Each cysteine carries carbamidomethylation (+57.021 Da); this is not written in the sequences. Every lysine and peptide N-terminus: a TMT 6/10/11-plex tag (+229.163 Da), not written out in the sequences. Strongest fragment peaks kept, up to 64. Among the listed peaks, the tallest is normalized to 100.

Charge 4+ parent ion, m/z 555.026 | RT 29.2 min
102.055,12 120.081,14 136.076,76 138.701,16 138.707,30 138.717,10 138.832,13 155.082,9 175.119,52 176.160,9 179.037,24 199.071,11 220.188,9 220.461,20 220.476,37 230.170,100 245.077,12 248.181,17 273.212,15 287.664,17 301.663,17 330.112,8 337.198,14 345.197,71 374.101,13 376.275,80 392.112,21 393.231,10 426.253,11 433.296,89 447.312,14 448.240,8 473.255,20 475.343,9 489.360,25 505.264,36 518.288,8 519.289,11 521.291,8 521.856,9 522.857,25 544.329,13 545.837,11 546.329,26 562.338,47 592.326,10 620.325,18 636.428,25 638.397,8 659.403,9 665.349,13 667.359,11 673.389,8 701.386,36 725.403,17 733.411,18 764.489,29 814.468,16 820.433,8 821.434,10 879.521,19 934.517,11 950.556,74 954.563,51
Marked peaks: y1 (376.275) | y2 (433.296) | y3 (562.338) | y4 (725.403) | b2 (448.240) | b3 (505.264) | b5 (701.386) | b6 (814.468) | y3-H2O (544.329) | a1 (273.212) | a5 (673.389) | int DEM[Oxidation]-H2O (374.101) | int DEM[Oxidation] (392.112) | immonium E (102.055) | immonium Y (136.076) | tag ion (230.170)
Rank 1: AM[Oxidation]GPVIDEM[Oxidation]ASEYEGK
Certainty: 99%
Next best: n/a
Modifications: oxidation on M2 and oxidation on M9 | Molecular formula: C89[13C]8H155N19[15N]2O33S2 | Calculated monoisotopic mass: 2216.0747 Da | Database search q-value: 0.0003 | Source protein: Thioredoxin (trxA, A0A6P1ZII2) | Protein positions: 35-50 | Organism: Oceanidesulfovibrio marinus

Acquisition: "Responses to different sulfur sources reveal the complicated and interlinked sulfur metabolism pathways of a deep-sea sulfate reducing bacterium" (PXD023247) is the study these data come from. The sample originates from Oceanidesulfovibrio marinus. Proteins were cut into peptides with trypsin. Instrument: Q Exactive Plus, HCD.